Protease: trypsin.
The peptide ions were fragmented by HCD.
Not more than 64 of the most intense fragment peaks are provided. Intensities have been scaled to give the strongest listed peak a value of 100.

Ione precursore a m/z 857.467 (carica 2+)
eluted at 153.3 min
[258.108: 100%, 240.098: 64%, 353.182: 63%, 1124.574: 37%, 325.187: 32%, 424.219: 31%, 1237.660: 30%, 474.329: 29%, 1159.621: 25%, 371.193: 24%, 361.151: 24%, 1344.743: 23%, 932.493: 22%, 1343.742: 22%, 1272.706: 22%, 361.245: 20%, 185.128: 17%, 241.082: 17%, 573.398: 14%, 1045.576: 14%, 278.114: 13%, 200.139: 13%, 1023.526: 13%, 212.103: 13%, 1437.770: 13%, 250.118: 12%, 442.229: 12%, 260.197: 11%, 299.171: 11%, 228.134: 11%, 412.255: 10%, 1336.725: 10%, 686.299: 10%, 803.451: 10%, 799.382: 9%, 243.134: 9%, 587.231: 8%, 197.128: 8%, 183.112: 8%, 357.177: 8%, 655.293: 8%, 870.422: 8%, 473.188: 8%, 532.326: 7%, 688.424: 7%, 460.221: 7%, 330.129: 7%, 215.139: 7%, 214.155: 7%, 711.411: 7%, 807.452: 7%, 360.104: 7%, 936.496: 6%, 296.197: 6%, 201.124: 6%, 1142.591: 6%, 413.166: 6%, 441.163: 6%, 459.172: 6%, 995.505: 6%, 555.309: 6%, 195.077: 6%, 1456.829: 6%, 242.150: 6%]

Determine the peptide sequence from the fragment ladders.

At charge 2+, a precursor m/z of 857.467 gives a neutral mass of 1712.919 Da.

Start at 19.018 (water plus a proton) and follow the y series from the C-terminus:
y2 260.197: +241.179 = maybe K + L/I; order not shown
y3 361.245: +101.048 = T
y4 474.329: +113.084 = L/I
y5 573.398: +99.069 = V
y6 688.424: +115.026 = D
y7 803.451: +115.027 = D
y8 932.493: +129.042 = E
y9 1045.576: +113.083 = L/I
y10 1159.621: +114.045 = N
y11 1272.706: +113.085 = L/I
y12 1343.742: +71.036 = A
y13 1456.829: +113.087 = L/I
Gap from the last y ion to MH+: 257.10 = maybe A + W, or E + Q; order not shown

The b ladder begins at 1.007 (a proton) and is read from the N-terminus:
b2 258.108: +257.101 = maybe A + W, or E + Q; order not shown
b3 371.193: +113.085 = L/I
b4 442.229: +71.036 = A
b5 555.309: +113.080 = L/I

Putting the steps together: [gap 257.101]LALNLEDDVLT[gap 241.179]. This is not a full sequence. L = Leu or Ile.

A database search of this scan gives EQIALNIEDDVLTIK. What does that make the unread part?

The gap of 257.101 is EQ, calculated 257.101.
The gap of 241.179 is IK, calculated 241.179.
Peptide mass: 1712.920 Da (calculated).

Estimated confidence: 99%
Ions assigned: 258.108 [b(2)], 240.098 [b(2)-H2O], 353.182 [b(3)-H2O], 424.219 [b(4)-H2O], 474.329 [y(4)], 1159.621 [y(10)], 371.193 [b(3)], 1344.743 [y(12) 13C], 932.493 [y(8)], 1343.742 [y(12)], 1272.706 [y(11)], 361.245 [y(3)], 185.128 [int IA], 241.082 [b(2)-NH3], 573.398 [y(5)], 1045.576 [y(9)], 200.139 [int LN-CO], 442.229 [b(4)], 260.197 [y(2)], 299.171 [int ALN], 228.134 [int LN], 412.255 [int IALN], 803.451 [y(7)], 243.134 [int IE], 197.128 [int LT-H2O], 357.177 [int NIE], 473.188 [int IEDD], 688.424 [y(6)], 330.129 [int DDV], 215.139 [int LT], 214.155 [int QI-CO], 360.104 [int EDD], 1142.591 [y(10)-NH3], 459.172 [int EDDV], 555.309 [b(5)], 1456.829 [y(13)], 242.150 [int QI]
Probable second peptide in the scan: NYTVITSEQFPFIR (2+), giving 278.114 [b(2)], 532.326 [y(4)], 807.452 [y(6)], 936.496 [y(7)], 1023.526 [y(8)], 1124.574 [y(9)], 1237.660 [y(10)], 1336.725 [y(11)], 1437.770 [y(12)]